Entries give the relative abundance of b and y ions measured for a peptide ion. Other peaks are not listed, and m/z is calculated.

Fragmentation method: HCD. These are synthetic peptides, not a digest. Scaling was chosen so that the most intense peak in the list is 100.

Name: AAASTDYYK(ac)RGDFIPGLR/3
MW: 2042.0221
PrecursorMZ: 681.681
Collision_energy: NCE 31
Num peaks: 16
143.081 37 b(2)
175.119 9 y(1)
214.119 12 b(3)
221.642 2 y(4)++
442.277 28 y(4)
515.793 2 y(9)++
555.361 3 y(5)
600.846 9 y(10)++
682.378 28 y(11)++
702.430 16 y(6)
763.909 50 y(12)++
821.423 51 y(13)++
871.947 54 y(14)++
915.463 88 y(15)++
950.981 100 y(16)++
986.500 8 y(17)++

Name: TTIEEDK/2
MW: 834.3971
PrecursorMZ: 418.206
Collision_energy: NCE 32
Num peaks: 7
147.113 89 y(1)
203.103 39 b(2)
262.140 80 y(2)
391.182 40 y(3)
520.225 74 y(4)
633.309 100 y(5)
734.357 40 y(6)

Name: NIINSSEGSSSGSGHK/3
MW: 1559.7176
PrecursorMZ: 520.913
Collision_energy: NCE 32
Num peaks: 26
147.113 13 y(1)
228.134 100 b(2)
284.172 6 y(2)
286.643 3 y(6)++
330.159 5 y(7)++
341.218 10 b(3)
373.675 5 y(8)++
402.186 7 y(9)++
428.225 5 y(4)
455.261 4 b(4)
466.707 5 y(10)++
485.247 20 y(5)
510.223 19 y(11)++
542.293 5 b(5)
553.739 27 y(12)++
572.279 23 y(6)
610.761 47 y(13)++
659.311 40 y(7)
667.303 67 y(14)++
746.343 25 y(8)
803.364 74 y(9)
815.389 2 b(8)
932.407 27 y(10)
1019.439 27 y(11)
1106.471 36 y(12)
1220.514 7 y(13)